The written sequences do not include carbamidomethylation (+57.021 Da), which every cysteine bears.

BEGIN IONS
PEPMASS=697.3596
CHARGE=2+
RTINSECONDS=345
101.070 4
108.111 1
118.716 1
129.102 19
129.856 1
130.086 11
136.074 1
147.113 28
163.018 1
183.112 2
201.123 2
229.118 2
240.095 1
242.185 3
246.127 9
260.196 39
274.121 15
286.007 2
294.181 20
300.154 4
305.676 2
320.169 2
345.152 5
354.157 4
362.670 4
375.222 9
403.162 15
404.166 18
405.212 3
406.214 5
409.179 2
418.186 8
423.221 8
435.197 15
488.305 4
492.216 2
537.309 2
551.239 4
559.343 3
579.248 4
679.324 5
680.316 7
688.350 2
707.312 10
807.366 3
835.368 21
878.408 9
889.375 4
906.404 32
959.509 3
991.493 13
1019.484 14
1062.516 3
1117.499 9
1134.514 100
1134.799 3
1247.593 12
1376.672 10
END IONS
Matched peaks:
- 147.11: y1
- 260.20: y2
- 375.22: y3
- 488.31: y4
- 559.34: y5
- 959.51: y9
- 320.17: b2
- 435.20: b3
- 492.22: b4
- 579.25: b5
- 707.31: b6
- 354.16: b6++
- 835.37: b7
- 418.19: b7++
- 906.40: b8
- 1019.48: b9
- 1134.51: b10
- 1247.59: b11
- 129.10: y1-H2O
- 130.09: y1-NH3
- 242.19: y2-H2O
- 345.15: b6-H2O++
- 409.18: b7-H2O++
- 889.38: b8-NH3
- 1117.50: b10-NH3
- 807.37: a7
- 878.41: a8
- 991.49: a9
- 688.35: parent-H2O++
- 201.12: LD-CO internal
- 229.12: LD internal
- 300.15: ALD internal
- 101.07: Q immonium
- 136.07: Y immonium
Best candidate: RYDGSQQALDLK (99%)
Formula: C59H96N18O21
Error: +3.5 ppm
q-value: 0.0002
Order not fixed by the main ion series: R1-Y2

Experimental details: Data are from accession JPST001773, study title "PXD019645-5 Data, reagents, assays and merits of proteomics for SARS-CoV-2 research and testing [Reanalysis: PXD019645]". Protease used: trypsin. The experiment used Orbitrap Fusion Lumos as its mass spectrometer.